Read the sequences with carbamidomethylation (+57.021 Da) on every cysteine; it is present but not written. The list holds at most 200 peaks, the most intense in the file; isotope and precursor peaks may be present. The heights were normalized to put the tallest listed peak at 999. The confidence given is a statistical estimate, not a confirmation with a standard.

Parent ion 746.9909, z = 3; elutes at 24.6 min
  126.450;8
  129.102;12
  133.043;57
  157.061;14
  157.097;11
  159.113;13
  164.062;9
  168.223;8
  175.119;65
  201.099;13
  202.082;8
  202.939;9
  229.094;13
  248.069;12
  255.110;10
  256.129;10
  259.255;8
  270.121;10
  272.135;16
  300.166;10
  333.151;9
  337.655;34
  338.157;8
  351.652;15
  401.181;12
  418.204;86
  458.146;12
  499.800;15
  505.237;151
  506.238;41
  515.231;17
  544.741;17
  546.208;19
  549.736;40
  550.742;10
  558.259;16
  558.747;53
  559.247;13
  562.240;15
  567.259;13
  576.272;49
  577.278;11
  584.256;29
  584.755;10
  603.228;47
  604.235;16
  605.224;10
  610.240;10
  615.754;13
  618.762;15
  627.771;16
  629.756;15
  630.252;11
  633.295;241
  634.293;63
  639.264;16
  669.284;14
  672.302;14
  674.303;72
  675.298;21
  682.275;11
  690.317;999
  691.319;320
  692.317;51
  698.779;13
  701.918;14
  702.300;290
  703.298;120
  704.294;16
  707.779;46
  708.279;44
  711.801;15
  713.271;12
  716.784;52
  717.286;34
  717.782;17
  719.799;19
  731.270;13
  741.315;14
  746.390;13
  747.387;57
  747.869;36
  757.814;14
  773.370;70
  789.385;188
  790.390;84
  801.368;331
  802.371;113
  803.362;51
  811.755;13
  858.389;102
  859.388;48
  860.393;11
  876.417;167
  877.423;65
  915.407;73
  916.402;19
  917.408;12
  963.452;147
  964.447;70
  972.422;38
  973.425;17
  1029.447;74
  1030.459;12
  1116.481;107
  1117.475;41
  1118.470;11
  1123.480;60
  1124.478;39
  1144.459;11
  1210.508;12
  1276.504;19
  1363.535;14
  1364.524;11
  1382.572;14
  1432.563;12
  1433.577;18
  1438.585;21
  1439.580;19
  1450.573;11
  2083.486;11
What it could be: {"DRGGCGVVGGGGSCSSVGGASGGER": 0.99}
Mods: only the fixed ones; Precursor mass error: +0.3 ppm; Matched intensity: 87%; Cleavages seen: 19 of 24; Protein match: Zinc finger protein 609 (ZNF609, O15014); Position in protein: 1325-1349; Taxon: Homo sapiens
Explained peaks:
- 129.102: internal GV-CO
- 133.043: imm(C(cam))
- 157.097: internal GV
- 175.119: y1
- 202.082: internal GGS
- 229.094: internal GGGG
- 248.069: internal SC
- 255.110: b2-NH3
- 272.135: b2
- 351.652: b7++
- 401.181: b8++
- 418.204: y4
- 505.237: y5
- 506.238: y5 isotope
- 515.231: b12++
- 546.208: b5
- 549.736: b13-H2O++
- 558.259: y6-H2O
- 558.747: b13++
- 559.247: b13++ isotope
- 562.240: y12++
- 576.272: y6
- 577.278: y6 isotope
- 603.228: b6
- 604.235: b6 isotope
- 629.756: b14-H2O++
- 630.252: b14-H2O++ isotope
- 633.295: y7
- 634.293: y7 isotope
- 672.302: y8-H2O
- 674.303: a7
- 682.275: b15++
- 690.317: y8
- 691.319: y8 isotope
- 692.317: y8 2nd isotope
- 702.300: b7
- 703.298: b7 isotope
- 716.784: b16-H2O++
- 717.286: b16-H2O++ isotope
- 717.782: b16-H2O++ 2nd isotope
- 719.799: y17++
- 741.315: p-NH3+++
- 773.370: a8
- 789.385: y9
- 790.390: y9 isotope
- 801.368: b8
- 802.371: b8 isotope
- 858.389: b9
- 859.388: b9 isotope
- 860.393: b9 2nd isotope
- 876.417: y10
- 877.423: y10 isotope
- 915.407: b10
- 916.402: b10 isotope
- 917.408: b10 2nd isotope
- 963.452: y11
- 964.447: y11 isotope
- 972.422: b11
- 973.425: b11 isotope
- 1029.447: b12
- 1030.459: b12 isotope
- 1116.481: b13
- 1117.475: b13 isotope
- 1118.470: b13 2nd isotope
- 1123.480: y12
- 1124.478: y12 isotope
- 1210.508: y13
- 1276.504: b14
- 1363.535: b15
- 1432.563: b16-H2O
- 1433.577: b16-H2O isotope
- 1438.585: y17
- 1439.580: y17 isotope
- 1450.573: b16

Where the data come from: Origin (species): Homo sapiens. Experimental condition: strain: HEK293T; medium: DMEM with 10% fetal calf serum and 2 mM glutamine; method: Q Exactive, HCD, label-free. Digestion enzyme: trypsin. Fragmentation type: HCD.